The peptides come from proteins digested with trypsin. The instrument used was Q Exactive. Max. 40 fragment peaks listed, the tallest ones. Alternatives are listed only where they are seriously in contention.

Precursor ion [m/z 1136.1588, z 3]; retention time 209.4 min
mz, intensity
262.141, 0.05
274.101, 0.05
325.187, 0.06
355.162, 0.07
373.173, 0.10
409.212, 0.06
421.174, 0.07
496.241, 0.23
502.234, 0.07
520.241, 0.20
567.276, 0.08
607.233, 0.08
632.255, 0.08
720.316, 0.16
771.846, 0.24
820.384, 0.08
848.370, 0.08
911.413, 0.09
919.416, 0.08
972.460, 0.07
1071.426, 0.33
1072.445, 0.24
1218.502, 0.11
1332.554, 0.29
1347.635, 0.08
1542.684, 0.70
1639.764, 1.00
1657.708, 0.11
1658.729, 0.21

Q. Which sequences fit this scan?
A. ADFSGEIGAANAELGC[Carbamidomethyl]WDPLNFC[Carbamidomethyl]TDQASFDK
Assignment confidence: 99%

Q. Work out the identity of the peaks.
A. 262.14 = y2, 274.10 = int(SGE), 325.19 = int(PLN), 409.21 = y3, 421.17 = b4, 496.24 = y4, 567.28 = y5, 607.23 = b6, 720.32 = b7, 771.85 = y13++, 820.38 = a9, 848.37 = b9, 911.41 = y8, 919.42 = b10, 1071.43 = y9, 1218.50 = y10, 1332.55 = y11, 1542.68 = y13, 1657.71 = y14

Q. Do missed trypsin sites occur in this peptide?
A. Zero missed sites.

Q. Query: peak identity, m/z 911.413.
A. The signal at m/z 911.413 is annotated y8: the last 8 residues (TDQASFDK), charge 1+.

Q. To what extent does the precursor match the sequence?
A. The deviation from the calculated m/z of 1136.1591 is -0.2 ppm.

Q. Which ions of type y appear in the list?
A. y2, y3, y4, y5, y8, y9, y10, y11, y13 and y14.